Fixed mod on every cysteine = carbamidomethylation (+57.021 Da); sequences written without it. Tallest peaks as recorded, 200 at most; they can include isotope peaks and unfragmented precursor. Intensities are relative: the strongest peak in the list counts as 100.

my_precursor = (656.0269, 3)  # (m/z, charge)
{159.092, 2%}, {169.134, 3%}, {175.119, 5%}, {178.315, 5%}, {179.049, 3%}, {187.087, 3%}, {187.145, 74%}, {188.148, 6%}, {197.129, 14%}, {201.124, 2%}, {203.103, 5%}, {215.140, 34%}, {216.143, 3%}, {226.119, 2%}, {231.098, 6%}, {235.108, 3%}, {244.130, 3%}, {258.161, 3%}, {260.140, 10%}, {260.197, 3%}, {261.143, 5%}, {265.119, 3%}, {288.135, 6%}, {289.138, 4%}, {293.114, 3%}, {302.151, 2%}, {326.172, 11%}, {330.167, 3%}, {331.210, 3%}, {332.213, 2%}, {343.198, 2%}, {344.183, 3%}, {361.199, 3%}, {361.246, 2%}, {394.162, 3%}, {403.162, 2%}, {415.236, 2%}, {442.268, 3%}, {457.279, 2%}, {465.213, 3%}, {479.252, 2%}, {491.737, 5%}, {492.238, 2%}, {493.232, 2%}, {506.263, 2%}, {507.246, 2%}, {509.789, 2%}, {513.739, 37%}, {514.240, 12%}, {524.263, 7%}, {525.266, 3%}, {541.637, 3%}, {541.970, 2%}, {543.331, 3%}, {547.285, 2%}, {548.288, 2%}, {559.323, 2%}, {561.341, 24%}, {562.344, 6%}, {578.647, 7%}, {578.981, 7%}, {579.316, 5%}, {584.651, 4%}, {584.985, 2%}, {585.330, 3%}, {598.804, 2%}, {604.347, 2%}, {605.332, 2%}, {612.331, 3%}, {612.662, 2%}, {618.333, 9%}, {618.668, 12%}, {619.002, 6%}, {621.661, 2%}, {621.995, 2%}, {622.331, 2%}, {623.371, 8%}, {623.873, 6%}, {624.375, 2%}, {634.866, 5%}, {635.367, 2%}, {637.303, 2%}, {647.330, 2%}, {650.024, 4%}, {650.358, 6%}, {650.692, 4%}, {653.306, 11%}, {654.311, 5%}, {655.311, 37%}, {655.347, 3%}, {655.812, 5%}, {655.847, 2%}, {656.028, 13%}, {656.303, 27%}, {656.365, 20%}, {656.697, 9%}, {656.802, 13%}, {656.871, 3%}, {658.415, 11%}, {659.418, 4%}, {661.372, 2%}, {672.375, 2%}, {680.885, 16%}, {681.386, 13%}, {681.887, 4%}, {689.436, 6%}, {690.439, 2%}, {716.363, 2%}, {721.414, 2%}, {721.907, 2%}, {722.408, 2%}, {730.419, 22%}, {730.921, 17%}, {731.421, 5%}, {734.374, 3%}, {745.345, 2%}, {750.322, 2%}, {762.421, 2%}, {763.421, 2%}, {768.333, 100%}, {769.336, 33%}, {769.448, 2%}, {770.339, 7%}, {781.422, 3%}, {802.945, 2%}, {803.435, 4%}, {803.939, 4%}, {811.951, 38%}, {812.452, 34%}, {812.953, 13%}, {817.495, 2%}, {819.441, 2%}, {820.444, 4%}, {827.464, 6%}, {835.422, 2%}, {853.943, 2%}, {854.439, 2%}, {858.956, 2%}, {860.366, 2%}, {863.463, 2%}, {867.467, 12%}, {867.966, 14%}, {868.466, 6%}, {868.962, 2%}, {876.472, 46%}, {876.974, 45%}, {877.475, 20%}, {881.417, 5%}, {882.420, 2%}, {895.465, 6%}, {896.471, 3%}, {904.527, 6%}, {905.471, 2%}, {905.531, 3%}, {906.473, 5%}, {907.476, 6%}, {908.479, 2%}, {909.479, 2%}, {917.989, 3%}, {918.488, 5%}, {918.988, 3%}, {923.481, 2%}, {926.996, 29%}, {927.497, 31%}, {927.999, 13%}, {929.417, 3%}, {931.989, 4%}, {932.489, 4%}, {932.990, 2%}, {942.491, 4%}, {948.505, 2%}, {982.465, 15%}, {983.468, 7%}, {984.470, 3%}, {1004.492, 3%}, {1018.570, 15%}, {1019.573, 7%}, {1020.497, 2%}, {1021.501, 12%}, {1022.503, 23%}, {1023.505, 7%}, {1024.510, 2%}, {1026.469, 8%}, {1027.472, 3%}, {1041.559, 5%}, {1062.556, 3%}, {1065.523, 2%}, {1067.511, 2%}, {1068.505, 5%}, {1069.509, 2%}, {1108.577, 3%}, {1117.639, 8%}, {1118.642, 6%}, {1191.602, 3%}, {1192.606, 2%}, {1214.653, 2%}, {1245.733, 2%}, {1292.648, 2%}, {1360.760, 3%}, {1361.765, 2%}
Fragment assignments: 260.197 [y2] | 561.341 [y5] | 689.436 [y6] | 817.495 [y7] | 904.527 [y8] | 1018.570 [y9] | 509.789 [y9++] | 1117.639 [y10] | 559.323 [y10++] | 1245.733 [y11] | 623.371 [y11++] | 1360.760 [y12] | 680.885 [y12++] | 730.419 [y13++] | 811.951 [y14++] | 541.637 [y14+++] | 876.472 [y15++] | 584.651 [y15+++] | 926.996 [y16++] | 618.333 [y16+++] | 215.140 [b2] | 344.183 [b3] | 507.246 [b4] | 948.505 [b8] | 1062.556 [b9] | 853.943 [b15++] | 672.375 [y12-NH3++] | 721.414 [y13-H2O++] | 721.907 [y13-NH3++] | 802.945 [y14-H2O++] | 803.435 [y14-NH3++] | 867.467 [y15-H2O++] | 867.966 [y15-NH3++] | 917.989 [y16-H2O++] | 918.488 [y16-NH3++] | 197.129 [b2-H2O] | 326.172 [b3-H2O] | 187.145 [a2] | 479.252 [a4] | 650.024 [p-H2O+++] | 650.358 [p-NH3+++] | 656.028 [p+++] | 203.103 [internal TE-CO] | 231.098 [internal TE] | 244.130 [internal DK] | 265.119 [internal EY-CO] | 293.114 [internal EY] | 302.151 [internal PGF] | 343.198 [internal VDK] | 394.162 [internal TEY] | 415.236 [internal PGFI] | 442.268 [internal VDKV] | 493.232 [internal TEYV] | 506.263 [internal YVDK] | 188.148 [a2 iso1] | 216.143 [b2 iso1] | 541.970 [y14+++ iso1] | 562.344 [y5 iso1] | 584.985 [y15+++ iso1] | 618.668 [y16+++ iso1] | 619.002 [y16+++ iso2] | 623.873 [y11++ iso1] | 624.375 [y11++ iso2] | 650.692 [p-NH3+++ iso1] | 656.365 [p+++ iso1] | 656.697 [p+++ iso2] | 681.386 [y12++ iso1] | 681.887 [y12++ iso2] | 690.439 [y6 iso1] | 722.408 [y13-NH3++ iso1] | 730.921 [y13++ iso1] | 731.421 [y13++ iso2] | 803.939 [y14-NH3++ iso1] | 812.452 [y14++ iso1] | 812.953 [y14++ iso2] | 854.439 [b15++ iso1] | 868.466 [y15-NH3++ iso1] | 868.962 [y15-NH3++ iso2] | 876.974 [y15++ iso1] | 877.475 [y15++ iso2] | 905.531 [y8 iso1] | 918.988 [y16-NH3++ iso1] | 927.497 [y16++ iso1] | 927.999 [y16++ iso2] | 1019.573 [y9 iso1] | 1118.642 [y10 iso1] | 1361.765 [y12 iso1]
Putative IDs:
1) LTEYVDKVNSQKPGFIK, almost certain, 99%
Formula: C90H144N22O27
Monoisotopic mass: 1965.0571 Da
Mass error: +0.9 ppm
Intensity explained: 55%
Bond coverage: 13 of 16
Source protein: Polypeptide N-acetylgalactosaminyltransferase 18 (GALNT18, Q6P9A2)
Observed mass: 1965.059 Da

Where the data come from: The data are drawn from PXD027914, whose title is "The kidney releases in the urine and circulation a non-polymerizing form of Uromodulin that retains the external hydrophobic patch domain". The analysed material came from Homo sapiens. The sample: method: Orbitrap Fusion Lumos, trypsin digest, EThcD. The protease used was trypsin. MS2 fragmentation method: HCD.